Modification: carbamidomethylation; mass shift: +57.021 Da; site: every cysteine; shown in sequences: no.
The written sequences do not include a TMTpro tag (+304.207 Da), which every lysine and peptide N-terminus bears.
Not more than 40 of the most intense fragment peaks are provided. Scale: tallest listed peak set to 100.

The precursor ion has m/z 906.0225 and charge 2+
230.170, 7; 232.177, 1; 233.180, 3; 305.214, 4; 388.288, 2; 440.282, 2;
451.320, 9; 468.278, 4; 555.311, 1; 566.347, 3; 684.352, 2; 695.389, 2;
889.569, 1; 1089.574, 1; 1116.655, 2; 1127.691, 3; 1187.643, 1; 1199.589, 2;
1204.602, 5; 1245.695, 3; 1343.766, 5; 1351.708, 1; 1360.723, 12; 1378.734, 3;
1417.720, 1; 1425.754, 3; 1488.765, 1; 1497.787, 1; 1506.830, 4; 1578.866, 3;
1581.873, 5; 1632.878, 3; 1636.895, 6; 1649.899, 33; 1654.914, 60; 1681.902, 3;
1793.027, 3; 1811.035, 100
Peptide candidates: {"YSEKEDK": "99%"}
Elemental formula: C62[13C]21H134N12[15N]6O25 | Precursor error: +0.6 ppm | Intensity explained: 50% | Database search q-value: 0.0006 | Source protein: Tropomyosin alpha-1 chain isoform X1 (LOC103049418, A0A9F2R1H3) | Position in protein: 214-220 | Taxon: Python bivittatus | Measured neutral mass: 1810.030 Da
Assignments:
whole tag: 305.214
a(1): 440.282
y(1): 451.320
b(1): 468.278
b(2): 555.311
y(2): 566.347
b(3): 684.352
y(3): 695.389
b(4): 1116.655
y(4): 1127.691
b(5): 1245.695
y(6): 1343.766
b(6): 1360.723
precursor: 1811.035

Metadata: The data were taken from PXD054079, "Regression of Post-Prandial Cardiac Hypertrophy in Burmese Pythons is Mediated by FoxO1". The sample comes from Python bivittatus. Conditions of this sample: material: heart ventricle tissue; mixed: pooled feeding timepoints (TMT multiplex). Proteins were subjected to digestion with trypsin. What were the spectra measured on? Q Exactive HF-X. The software merged each recognised isotope cluster into one peak at charge 1.